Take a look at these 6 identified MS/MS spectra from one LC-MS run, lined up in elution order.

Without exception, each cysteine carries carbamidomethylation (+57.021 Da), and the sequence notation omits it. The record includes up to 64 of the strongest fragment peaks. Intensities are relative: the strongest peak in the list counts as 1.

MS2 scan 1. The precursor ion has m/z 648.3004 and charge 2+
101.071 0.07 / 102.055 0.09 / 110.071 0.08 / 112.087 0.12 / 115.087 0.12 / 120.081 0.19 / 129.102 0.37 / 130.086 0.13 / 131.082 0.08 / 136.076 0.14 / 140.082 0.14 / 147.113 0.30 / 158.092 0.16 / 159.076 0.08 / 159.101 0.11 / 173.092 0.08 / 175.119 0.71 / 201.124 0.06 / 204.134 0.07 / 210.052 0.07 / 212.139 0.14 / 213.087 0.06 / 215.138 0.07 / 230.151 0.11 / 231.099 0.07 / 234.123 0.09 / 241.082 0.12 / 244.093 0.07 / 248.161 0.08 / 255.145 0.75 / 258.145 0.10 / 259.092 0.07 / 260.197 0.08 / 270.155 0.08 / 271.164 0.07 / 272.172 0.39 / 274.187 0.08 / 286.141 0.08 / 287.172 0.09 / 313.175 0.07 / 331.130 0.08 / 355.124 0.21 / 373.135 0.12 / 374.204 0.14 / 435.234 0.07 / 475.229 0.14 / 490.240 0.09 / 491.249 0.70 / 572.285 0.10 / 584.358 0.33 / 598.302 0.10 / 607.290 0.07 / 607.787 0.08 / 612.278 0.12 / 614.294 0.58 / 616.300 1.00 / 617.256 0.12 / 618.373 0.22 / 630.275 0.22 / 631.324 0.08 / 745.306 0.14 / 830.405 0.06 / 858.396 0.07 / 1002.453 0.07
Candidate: RDTEDQISGM[Oxidation]K (confidence 90%)
Matched peaks:
616.30	parent-CH4SO^2
129.10	y1-H2O
147.11	y1
745.31	b6
374.20	y4-CH4SO
130.09	y1-NH3
617.26	b5
112.09	imm. R-NH3
230.15	y2-CH4SO
102.06	imm. E
287.17	y3-CH4SO
858.40	b7
1002.45	b9
101.07	imm. Q
830.41	a7

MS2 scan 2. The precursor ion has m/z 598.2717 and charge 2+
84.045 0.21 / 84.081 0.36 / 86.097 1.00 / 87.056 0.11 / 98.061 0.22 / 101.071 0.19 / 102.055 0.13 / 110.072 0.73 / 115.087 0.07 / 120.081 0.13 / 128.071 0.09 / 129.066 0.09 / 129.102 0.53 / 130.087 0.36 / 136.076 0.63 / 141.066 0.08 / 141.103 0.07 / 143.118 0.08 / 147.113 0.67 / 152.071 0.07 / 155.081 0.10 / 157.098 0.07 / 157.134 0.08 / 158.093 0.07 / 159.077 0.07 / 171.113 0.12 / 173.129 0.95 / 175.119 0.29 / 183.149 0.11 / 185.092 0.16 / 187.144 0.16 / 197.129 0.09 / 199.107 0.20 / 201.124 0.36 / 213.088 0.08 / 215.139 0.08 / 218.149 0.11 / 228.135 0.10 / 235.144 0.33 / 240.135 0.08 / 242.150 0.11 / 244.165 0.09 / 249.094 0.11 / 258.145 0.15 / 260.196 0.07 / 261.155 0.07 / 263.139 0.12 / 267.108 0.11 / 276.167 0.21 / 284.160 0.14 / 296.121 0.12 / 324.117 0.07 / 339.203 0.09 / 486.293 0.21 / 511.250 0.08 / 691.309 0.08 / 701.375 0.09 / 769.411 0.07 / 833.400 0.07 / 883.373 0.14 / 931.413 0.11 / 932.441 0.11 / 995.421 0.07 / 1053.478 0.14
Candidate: SLSSYM[Oxidation]YSNK (confidence 90%)
Matched peaks:
86.10	imm. L/I
173.13	a2
147.11	y1
136.08	imm. Y
129.10	y1-H2O
84.08	imm. K-NH3
201.12	b2
130.09	y1-NH3
931.41	y8-CH4SO
87.06	imm. N
511.25	y4
261.16	y2
995.42	y8

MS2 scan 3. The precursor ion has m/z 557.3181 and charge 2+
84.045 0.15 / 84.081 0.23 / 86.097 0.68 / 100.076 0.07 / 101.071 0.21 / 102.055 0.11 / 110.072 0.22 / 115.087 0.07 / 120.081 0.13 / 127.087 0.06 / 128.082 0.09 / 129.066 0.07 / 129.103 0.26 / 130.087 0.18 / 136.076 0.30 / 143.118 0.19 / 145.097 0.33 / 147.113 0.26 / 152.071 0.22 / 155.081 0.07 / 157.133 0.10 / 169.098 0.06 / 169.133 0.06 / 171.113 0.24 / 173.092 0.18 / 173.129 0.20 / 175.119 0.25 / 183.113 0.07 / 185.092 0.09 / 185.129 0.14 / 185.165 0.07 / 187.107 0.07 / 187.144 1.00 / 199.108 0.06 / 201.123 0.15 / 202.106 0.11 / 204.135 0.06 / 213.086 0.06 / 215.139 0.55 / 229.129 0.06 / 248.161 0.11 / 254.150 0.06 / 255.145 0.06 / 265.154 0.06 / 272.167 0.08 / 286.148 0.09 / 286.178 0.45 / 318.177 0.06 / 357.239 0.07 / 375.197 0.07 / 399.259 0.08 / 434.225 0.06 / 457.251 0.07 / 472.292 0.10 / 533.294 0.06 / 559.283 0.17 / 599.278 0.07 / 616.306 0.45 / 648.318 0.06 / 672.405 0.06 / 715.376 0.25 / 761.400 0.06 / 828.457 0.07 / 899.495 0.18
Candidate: TIALVGPSGNGK (confidence 99%)
Matched peaks:
187.14	a2
86.10	imm. L/I
215.14	b2
616.31	y7
286.18	b3
129.10	y1-H2O
147.11	y1
715.38	y8
84.08	imm. K-NH3
899.50	y10
130.09	y1-NH3
559.28	y6
185.13	int IA
157.13	int IA-CO
185.09	int PS
399.26	b4
375.20	y4
599.28	y7-NH3
828.46	y9
187.11	y2-NH3
155.08	int GP
318.18	y3
254.15	int VGP
127.09	int GP-CO
204.14	y2

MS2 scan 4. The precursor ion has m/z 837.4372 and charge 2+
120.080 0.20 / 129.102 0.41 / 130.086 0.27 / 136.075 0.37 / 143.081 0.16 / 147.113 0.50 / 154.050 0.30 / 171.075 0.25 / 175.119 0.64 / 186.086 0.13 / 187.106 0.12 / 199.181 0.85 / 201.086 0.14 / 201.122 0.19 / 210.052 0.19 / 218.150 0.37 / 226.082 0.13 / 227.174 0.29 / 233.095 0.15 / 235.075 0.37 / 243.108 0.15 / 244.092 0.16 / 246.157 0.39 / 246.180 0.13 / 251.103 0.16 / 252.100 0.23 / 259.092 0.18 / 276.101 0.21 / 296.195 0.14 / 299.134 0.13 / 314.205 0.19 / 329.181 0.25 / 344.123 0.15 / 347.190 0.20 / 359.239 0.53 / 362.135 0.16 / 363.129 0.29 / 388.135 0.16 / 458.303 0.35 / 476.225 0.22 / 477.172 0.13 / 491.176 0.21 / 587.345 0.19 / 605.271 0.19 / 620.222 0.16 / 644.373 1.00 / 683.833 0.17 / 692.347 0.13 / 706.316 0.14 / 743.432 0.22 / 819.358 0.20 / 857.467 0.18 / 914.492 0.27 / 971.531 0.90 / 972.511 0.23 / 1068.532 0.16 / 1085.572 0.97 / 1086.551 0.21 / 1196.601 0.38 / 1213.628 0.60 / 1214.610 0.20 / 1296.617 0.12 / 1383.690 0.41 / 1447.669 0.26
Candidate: IISM[Oxidation]QNGGNVGEVLAR (confidence 99%)
Matched peaks:
644.37	y6
1085.57	y11
971.53	y10
199.18	a2
175.12	y1
1213.63	y12
359.24	y3
1383.69	y14-CH4SO
246.16	y2
1196.60	y12-NH3
235.08	int SM[Oxidation]
458.30	y4
227.17	b2
363.13	int SM[Oxidation]Q
914.49	y9
1447.67	y14
743.43	y7
276.10	int M[Oxidation]Q
314.21	b3
587.35	y5
201.12	int IS
857.47	y8
1068.53	y11-NH3
243.11	int QN
296.20	b3-H2O
477.17	int SM[Oxidation]QN

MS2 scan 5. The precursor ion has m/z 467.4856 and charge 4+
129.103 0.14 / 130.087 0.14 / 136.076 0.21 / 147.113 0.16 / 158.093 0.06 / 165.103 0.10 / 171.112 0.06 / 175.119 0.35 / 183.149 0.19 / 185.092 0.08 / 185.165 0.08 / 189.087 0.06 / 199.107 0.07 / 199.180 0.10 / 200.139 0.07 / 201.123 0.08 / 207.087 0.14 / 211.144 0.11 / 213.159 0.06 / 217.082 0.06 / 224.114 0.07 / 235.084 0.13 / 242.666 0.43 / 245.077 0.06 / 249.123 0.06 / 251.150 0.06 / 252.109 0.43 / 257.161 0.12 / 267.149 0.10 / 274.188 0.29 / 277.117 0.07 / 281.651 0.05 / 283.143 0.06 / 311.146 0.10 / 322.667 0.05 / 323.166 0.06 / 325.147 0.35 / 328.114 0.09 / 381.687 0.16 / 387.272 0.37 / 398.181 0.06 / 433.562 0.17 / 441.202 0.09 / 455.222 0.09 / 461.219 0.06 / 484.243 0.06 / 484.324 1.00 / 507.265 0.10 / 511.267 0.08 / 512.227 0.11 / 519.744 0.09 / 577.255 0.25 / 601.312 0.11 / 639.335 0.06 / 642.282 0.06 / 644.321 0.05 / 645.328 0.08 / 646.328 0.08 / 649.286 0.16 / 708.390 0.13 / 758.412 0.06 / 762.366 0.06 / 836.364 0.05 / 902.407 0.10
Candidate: HNPYHLFEDETPIVR (confidence 99%)
Matched peaks:
484.32	y4
252.11	b2
242.67	y4^2
387.27	y3
175.12	y1
325.15	b5^2
274.19	y2
577.26	b9^2
136.08	imm. Y
183.15	int PI-CO
649.29	b5
381.69	b6^2
235.08	b2-NH3
257.16	y2-NH3
211.14	int PI
601.31	y10-NH3^2
512.23	b4
455.22	b7^2
519.74	b8^2
511.27	int PYHL
185.17	int IV-CO
277.12	int FE
199.11	int TP
224.11	a2
245.08	int ED
158.09	y1-NH3
762.37	b6
213.16	int IV
249.12	int FE-CO
171.11	int TP-CO
398.18	int PYH
251.15	int HL
217.08	int ED-CO

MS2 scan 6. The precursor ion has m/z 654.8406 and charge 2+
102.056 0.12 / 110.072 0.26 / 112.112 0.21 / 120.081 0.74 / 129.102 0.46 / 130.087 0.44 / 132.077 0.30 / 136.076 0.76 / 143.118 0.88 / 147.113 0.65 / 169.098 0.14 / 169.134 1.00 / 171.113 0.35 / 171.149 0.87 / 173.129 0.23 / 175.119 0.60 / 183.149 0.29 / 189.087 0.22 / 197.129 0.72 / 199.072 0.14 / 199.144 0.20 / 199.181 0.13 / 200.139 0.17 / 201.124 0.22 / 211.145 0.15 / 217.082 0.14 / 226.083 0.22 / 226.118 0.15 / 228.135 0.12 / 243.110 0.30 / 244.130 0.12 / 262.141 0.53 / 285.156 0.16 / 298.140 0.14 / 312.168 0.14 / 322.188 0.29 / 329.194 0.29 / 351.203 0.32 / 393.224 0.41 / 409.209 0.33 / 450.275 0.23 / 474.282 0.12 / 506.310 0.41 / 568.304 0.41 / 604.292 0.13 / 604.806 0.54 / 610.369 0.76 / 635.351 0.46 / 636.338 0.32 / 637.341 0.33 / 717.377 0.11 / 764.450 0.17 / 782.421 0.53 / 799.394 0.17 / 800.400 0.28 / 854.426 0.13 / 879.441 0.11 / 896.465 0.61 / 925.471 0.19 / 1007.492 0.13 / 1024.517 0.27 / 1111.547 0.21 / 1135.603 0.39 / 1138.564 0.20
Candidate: GLNQNFELAFR (confidence 99%)
Matched peaks:
143.12	a2
120.08	imm. F
896.47	y7
175.12	y1
782.42	y6
635.35	y5
506.31	y4
393.22	y3
171.11	b2
322.19	y2
1024.52	y8
1138.56	y9
285.16	b3
1007.49	y8-NH3
102.06	imm. E
879.44	y7-NH3

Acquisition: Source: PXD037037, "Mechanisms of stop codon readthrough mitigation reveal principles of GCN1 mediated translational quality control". Species listed for the study: Caenorhabditis elegans and Homo sapiens. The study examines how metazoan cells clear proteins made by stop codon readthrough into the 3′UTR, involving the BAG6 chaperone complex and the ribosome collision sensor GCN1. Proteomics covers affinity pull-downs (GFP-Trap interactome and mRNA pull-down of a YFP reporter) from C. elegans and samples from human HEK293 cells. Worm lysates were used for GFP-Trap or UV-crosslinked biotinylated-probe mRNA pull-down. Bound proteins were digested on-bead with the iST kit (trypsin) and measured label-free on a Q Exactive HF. Proteins were proteolysed with trypsin. Tandem mass spectra were obtained on Q Exactive HF by means of HCD fragmentation.